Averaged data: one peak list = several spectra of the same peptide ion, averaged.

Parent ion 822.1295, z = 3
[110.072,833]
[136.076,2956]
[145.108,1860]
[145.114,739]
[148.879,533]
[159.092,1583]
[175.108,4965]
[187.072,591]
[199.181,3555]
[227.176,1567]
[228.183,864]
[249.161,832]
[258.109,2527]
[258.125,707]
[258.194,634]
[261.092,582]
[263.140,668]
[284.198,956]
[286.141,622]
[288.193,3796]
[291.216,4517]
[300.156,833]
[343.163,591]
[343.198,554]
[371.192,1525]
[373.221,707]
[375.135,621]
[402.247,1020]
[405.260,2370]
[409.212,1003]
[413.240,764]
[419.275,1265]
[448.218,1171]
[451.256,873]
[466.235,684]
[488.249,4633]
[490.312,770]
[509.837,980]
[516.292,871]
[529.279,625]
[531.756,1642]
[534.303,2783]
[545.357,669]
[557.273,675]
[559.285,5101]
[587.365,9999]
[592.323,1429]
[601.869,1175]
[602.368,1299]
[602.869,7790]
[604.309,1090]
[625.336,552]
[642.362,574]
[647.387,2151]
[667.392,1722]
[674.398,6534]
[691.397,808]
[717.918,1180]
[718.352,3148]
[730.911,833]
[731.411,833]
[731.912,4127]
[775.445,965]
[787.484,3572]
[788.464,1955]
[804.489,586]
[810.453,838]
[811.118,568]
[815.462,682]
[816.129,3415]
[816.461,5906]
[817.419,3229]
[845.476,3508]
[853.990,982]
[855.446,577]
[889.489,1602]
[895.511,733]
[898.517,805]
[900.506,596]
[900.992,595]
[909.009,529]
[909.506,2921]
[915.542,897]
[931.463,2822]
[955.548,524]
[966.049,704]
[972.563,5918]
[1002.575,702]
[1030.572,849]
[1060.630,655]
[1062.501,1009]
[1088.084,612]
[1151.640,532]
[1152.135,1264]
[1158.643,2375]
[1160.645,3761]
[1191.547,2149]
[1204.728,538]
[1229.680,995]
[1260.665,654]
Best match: [iTRAQ4plex]-SLK[iTRAQ4plex]EK[iTRAQ4plex]ADEELNQIENK[iTRAQ4plex] (0.99)
Modified residues: an iTRAQ 4-plex tag on the N-terminus, an iTRAQ 4-plex tag on K3, an iTRAQ 4-plex tag on K5 and an iTRAQ 4-plex tag on K16
Elemental formula: C95[13C]12H182N26[15N]4O35
Intensity explained: 31%
Bonds covered: 11 of 15
Peak assignments: y1 = 291.216 | y2 = 405.260 | y3 = 534.303 | y4 = 647.387 | y5 = 775.445 | y6 = 889.489 | y7 = 1002.575 | y9 = 1260.665 | b5++ = 509.837 | b6++ = 545.357 | b7 = 1204.728 | b7++ = 602.869 | b8++ = 667.392 | b9++ = 731.912 | b11++ = 845.476 | b12++ = 909.506 | b13++ = 966.049 | b14++ = 1030.572 | y3-H2O = 516.292 | b12-H2O++ = 900.506 | b12-NH3++ = 900.992 | parent-H2O+++ = 816.129 | parent-NH3+++ = 816.461 | internal QIE = 371.192 | whole tag = 145.108

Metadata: Species of origin: Plasmodium falciparum. For these spectra the fragmentation method was HCD.